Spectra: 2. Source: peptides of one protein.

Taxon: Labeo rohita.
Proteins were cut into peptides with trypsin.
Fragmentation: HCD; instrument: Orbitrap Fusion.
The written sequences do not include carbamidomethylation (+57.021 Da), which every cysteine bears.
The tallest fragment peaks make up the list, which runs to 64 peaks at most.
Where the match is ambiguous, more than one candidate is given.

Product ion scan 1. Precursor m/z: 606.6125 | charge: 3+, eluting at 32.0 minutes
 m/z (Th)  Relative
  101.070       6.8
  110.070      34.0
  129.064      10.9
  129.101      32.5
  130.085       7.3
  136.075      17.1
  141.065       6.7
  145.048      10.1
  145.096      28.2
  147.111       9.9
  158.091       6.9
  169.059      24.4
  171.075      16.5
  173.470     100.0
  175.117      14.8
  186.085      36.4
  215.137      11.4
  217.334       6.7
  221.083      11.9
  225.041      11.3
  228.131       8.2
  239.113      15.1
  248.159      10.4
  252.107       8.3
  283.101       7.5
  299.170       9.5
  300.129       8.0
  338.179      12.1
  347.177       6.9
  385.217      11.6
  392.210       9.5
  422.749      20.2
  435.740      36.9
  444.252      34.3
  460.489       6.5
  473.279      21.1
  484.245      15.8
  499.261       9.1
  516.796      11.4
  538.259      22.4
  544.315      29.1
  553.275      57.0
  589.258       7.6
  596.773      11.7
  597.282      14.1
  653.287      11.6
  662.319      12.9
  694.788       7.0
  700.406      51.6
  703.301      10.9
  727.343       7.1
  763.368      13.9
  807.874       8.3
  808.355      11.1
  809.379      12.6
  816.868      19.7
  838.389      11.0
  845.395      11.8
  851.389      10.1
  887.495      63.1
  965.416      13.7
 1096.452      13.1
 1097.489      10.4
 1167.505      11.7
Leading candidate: GQNLTHAMDSTYNHTK
Confidence: 99%
Competing matches: none in contention
Explained peaks:
ion	m/z
y1	147.111
y2	248.159
y3	385.217
y4	499.261
y5	662.319
y6	763.368
y8	965.416
y9	1096.452
y10	1167.505
y12++	703.301
y14++	816.868
b2	186.085
b3	300.129
y1-H2O	129.101
y1-NH3	130.085
y12-NH3++	694.788
y14-H2O++	807.874
y14-NH3++	808.355
b2-NH3	169.059
b3-NH3	283.101
a2	158.091
Q immonium	101.070
H immonium	110.070
Y immonium	136.075

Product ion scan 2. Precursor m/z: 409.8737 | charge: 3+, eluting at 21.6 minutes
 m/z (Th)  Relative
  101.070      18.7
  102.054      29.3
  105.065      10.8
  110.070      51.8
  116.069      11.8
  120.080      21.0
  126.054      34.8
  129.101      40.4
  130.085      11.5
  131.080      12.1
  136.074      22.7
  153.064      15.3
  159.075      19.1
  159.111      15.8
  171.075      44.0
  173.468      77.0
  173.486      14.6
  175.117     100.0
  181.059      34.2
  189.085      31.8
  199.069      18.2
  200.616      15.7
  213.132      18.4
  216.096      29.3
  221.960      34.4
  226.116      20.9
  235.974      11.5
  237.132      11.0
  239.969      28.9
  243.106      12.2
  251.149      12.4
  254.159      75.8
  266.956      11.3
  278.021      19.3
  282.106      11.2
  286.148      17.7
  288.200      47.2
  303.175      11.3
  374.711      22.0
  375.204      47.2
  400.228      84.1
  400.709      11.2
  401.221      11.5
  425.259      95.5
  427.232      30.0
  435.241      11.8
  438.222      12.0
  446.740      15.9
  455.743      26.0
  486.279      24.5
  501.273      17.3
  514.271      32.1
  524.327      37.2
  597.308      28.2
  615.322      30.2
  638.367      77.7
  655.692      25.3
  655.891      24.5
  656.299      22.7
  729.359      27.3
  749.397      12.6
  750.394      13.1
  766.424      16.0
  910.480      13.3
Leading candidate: ESTGSQNVHLR
Confidence: 99%
Competing matches: none in contention
Explained peaks:
ion	m/z
y1	175.117
y2	288.200
y3	425.259
y3++	213.132
y4	524.327
y5	638.367
y6	766.424
y7++	427.232
y8	910.480
y8++	455.743
y6-NH3	749.397
y6-NH3++	375.204
y8-H2O++	446.740
b2-H2O	199.069
a1	102.054
a2	189.085
int(TG-CO)	131.080
int(TG)	159.075
int(SQ)	216.096
int(VH)	237.132
int(QN)	243.106
int(HL)	251.149
Q immonium	101.070
H immonium	110.070
Likely interfering peptide: RPPYTNTPQR/3 at m/z 410.55, with b2 254.159, y2 303.175, y3 400.228, y4 501.273, b4 514.271, b5 615.322, b6 729.359

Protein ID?
Retinol dehydrogenase 12 (H4Q32_019623, A0ABQ8LMQ9).

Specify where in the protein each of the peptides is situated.
ESTGSQNVHLR (114-124), GQNLTHAMDSTYNHTK (219-234).

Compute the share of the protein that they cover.
The coverage comes to 27 of 347 residues, or 8%.